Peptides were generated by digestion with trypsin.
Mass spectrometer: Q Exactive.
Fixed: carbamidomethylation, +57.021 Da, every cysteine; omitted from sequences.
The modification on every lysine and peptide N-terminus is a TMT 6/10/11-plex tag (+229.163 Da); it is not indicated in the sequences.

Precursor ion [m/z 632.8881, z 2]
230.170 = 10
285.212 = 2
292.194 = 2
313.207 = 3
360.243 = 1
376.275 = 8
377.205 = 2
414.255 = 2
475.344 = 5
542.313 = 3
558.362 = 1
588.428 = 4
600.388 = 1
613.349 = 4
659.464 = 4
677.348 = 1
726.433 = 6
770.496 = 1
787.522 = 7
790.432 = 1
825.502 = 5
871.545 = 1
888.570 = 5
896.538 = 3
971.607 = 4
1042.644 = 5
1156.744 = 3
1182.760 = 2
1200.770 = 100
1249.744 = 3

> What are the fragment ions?
y1 +K = 376.28; y2 +V = 475.34; y3 +L = 588.43; y4 +A = 659.46; y5 +Q = 787.52; y6 +T = 888.57; b1 +M[Oxidation] = 377.21; b4 +TQA = 677.35; b5 +L = 790.43; y5-17 = 770.50; y6-17 = 871.55; b2-64 = 414.26; b3-64 = 542.31; b4-64 = 613.35; b5-64 = 726.43; b6-64 = 825.50; whole tag = 230.17

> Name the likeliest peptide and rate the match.
M[Oxidation]TQALVK
Certainty: 0.99

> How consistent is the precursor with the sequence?
Against the calculated m/z of 632.8886, the error is -0.8 ppm.

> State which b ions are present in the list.
b1, b4 and b5.